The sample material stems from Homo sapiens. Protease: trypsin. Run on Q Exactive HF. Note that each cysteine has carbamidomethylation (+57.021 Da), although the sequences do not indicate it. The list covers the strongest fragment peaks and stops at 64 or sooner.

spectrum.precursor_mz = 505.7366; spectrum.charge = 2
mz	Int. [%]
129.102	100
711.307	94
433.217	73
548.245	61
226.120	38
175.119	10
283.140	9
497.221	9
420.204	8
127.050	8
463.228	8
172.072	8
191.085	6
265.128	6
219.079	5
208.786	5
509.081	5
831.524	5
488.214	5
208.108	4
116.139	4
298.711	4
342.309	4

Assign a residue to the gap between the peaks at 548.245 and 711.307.
The separation is 163.062, consistent with tyrosine (Y) at residue mass 163.063.

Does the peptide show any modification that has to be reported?
The answer is no.

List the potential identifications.
GNKYDGSNR
Chance of being right: 99%

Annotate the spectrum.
[(175.12, "y1"), (433.22, "y4"), (548.25, "y5"), (711.31, "y6"), (420.20, "y7^2+"), (172.07, "b2"), (463.23, "b4"), (208.11, "y4-H2O^2+"), (283.14, "b3-NH3"), (497.22, "prec-NH3^2+")]

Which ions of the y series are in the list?
y1, y4, y5, y6 and y7.

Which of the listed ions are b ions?
b2 and b4.

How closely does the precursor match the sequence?
m/z (calc) = 505.7361; error = +0.9 ppm.